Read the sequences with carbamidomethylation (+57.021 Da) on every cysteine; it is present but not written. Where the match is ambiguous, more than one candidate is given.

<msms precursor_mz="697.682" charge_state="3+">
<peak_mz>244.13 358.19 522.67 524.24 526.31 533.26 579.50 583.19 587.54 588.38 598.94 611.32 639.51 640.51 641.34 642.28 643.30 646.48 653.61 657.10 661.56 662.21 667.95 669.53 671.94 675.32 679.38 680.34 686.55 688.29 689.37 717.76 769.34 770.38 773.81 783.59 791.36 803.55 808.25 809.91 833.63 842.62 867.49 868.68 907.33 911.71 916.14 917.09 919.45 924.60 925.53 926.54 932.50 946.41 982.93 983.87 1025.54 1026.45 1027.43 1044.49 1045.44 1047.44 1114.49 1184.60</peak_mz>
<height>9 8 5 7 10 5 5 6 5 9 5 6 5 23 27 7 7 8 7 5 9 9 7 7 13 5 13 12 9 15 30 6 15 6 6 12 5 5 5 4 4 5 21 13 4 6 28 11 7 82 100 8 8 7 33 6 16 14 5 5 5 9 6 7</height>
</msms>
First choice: KTPNAYMLQQFENPANPK
P(correct): 99%
Competing matches: n/a
PTMs: none
Formula: C93H143N25O28S
Matched intensity: 31%
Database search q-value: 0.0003
Protein match: Cysteine synthase (KP509_03G091800, A0A8T2V619)
Residues: 229-246
Protein's organism: Ceratopteris richardii
Precursor neutral mass: 2090.024 Da
Residues whose order the peaks leave open: K1-Y6, M7-L8, P14-A15, P17-K18
Assignments:
y2	244.13
y3	358.19
y5	526.31
y6	640.51
y7	769.34
y9	1044.49
y9²⁺	522.67
b6	675.32
b8	919.45
b9	1047.44
b9²⁺	524.24
b10²⁺	588.38
b11²⁺	662.21
b13²⁺	783.59
b15²⁺	867.49
b16²⁺	924.60
y7+i	770.38

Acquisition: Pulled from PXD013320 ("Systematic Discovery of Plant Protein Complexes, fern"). Derived from Ceratopteris richardii. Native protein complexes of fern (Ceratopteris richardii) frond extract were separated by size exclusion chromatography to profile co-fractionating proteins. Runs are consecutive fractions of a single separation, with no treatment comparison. The sample: run type: fraction series; material: frond extract; extract: native extract, size exclusion chromatography. Proteins were subjected to digestion with trypsin. Spectrometer: Orbitrap Fusion. MS2 resolution: low (0.5 m/z tolerance).